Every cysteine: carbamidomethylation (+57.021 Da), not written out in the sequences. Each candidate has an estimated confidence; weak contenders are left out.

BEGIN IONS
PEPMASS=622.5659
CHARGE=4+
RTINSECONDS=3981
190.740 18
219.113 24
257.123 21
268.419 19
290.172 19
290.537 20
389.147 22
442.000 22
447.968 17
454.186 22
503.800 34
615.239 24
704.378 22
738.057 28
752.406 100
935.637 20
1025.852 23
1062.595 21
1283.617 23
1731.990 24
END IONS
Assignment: LCDPELQQPSSPELTLRPGHGR
Estimated probability: 60%
What each peak is: b3 389.147, y9++ 503.800, b5 615.239, y14++ 752.406

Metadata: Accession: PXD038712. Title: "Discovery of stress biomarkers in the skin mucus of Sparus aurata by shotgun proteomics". The origin of the sample is Sparus aurata. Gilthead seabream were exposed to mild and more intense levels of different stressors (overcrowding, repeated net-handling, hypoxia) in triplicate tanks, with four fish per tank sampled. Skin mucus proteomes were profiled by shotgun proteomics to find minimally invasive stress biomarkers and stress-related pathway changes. The enzyme used for digestion was trypsin. The instrument used was Q Exactive.